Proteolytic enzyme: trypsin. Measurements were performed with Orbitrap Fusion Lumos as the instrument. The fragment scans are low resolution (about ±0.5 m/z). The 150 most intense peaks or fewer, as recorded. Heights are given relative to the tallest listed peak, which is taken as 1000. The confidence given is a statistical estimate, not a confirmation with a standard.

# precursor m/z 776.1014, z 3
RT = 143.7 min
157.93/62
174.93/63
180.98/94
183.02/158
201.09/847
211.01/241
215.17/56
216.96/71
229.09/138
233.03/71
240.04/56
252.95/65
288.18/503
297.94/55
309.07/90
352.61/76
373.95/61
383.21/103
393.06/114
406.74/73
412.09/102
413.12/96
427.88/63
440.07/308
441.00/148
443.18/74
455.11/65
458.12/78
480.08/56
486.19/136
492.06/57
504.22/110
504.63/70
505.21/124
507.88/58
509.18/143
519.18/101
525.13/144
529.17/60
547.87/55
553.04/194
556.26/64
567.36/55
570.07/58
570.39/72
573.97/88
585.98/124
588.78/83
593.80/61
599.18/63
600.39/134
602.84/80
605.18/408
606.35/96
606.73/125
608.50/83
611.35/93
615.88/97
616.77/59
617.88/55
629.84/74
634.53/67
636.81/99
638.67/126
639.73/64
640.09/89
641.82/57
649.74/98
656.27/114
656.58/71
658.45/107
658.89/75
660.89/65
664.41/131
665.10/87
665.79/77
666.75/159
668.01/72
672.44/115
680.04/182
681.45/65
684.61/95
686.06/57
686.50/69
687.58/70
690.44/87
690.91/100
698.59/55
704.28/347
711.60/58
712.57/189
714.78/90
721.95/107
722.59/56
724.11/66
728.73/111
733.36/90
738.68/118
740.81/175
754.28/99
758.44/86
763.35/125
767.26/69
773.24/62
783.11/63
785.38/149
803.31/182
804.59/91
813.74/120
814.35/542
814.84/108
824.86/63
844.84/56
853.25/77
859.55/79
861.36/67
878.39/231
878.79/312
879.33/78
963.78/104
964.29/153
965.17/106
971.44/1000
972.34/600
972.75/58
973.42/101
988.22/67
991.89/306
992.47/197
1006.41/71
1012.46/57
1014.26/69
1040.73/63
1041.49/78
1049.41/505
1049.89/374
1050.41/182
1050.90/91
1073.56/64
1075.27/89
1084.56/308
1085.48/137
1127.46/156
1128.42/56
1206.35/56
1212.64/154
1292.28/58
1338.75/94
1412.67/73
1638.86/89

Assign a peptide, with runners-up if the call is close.
EVDGGLETLSLKLPAVVTTDLR
Confidence in the match: 0.99
Competing matches: none found

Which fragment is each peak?
y1 = 174.93 | y2 = 288.18 | y4 = 504.22 | y5 = 605.18 | y6 = 704.28 | y6(2+) = 352.61 | y7 = 803.31 | y9 = 971.44 | y10 = 1084.56 | y11 = 1212.64 | y11(2+) = 606.73 | y13 = 1412.67 | y14(2+) = 763.35 | y15(2+) = 814.35 | y16(2+) = 878.79 | y18(2+) = 963.78 | y19(2+) = 991.89 | y20(2+) = 1049.41 | b2 = 229.09 | b5 = 458.12 | b17(2+) = 861.36 | y7-18 = 785.38 | b2-18 = 211.01 | b5-18 = 440.07 | a2 = 201.09 | a8 = 773.24 | y4-18 or y9(2+) = 486.19 | y5+i = 606.35 | y9+i = 972.34 | y10+i = 1085.48

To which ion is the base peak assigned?
Ion y9 is the peak at m/z 971.44: the last 9 residues (PAVVTTDLR), charge 1+.

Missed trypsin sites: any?
No cut occurred after K12, so the count is 1.

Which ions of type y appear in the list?
y1, y2, y4, y5, y6, y7, y9, y10, y11, y13, y14, y15, y16, y18, y19 and y20.

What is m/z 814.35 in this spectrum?
The ion at m/z 814.35 is y15(2+), corresponding to the last 15 residues (TLSLKLPAVVTTDLR), charge 2+.